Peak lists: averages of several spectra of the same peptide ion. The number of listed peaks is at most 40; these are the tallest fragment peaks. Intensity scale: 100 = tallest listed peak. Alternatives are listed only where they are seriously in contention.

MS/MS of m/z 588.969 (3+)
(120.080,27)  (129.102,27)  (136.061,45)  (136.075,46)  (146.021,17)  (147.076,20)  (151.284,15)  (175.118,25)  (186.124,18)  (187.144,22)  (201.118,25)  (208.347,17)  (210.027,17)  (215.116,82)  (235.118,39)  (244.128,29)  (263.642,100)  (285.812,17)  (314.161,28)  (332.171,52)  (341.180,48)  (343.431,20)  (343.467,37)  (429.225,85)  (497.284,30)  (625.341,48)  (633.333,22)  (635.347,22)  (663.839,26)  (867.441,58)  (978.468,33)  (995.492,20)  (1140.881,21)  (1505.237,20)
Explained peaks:
ion	m/z
y1 +Q	147.08
y2 +P	244.13
y3 +P	341.18
y4 +R	497.28
y5 +Q	625.34
y7 +NQ	867.44
y8 +Q	995.49
b2 +HP	235.12
b3 +P	332.17
b4 +P	429.23
b4(2+)	215.12
b5(2+) +P	263.64
y8-NH3	978.47
b3-H2O	314.16
int. PPPPPF	633.33
immonium F	120.08
Candidate: HPPPPPFQNQQRPPQ (secure)
PTMs: none
Chemical formula: C80H117N25O21
Share of listed intensity explained: 62%

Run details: Sample from Homo sapiens. Which fragmentation method? HCD.